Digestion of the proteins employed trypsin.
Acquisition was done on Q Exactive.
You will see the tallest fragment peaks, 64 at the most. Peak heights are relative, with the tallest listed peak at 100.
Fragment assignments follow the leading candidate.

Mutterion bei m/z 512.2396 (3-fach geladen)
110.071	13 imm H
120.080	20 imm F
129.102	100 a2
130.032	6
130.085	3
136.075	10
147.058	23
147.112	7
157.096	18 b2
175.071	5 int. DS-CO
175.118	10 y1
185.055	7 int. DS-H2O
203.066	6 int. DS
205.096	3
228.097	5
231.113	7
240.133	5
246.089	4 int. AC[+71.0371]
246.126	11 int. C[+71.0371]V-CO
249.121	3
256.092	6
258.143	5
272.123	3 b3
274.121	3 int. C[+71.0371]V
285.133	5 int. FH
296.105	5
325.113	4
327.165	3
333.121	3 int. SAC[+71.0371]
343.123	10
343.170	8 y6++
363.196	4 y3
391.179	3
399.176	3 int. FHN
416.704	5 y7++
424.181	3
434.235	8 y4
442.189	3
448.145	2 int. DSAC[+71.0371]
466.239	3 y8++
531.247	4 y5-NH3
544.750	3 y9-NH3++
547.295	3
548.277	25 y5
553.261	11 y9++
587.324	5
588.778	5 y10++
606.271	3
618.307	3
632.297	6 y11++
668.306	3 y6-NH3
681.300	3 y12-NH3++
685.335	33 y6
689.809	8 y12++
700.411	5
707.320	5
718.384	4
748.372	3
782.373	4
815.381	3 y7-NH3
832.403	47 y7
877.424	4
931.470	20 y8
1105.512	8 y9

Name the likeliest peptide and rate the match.
  GVDSAC[+71.0371]VFHNASTR [0.90]

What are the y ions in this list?
y1, y3, y4, y5, y6, y7, y8, y9, y10, y11 and y12.

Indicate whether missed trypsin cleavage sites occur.
Zero missed sites.

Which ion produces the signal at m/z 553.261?
At m/z 553.261 the ion is y9++, which denotes the last 9 residues (CVFHNASTR), charge 2+.

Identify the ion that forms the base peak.
m/z 129.102 is a2: the first 2 residues (GV), charge 1+, minus CO.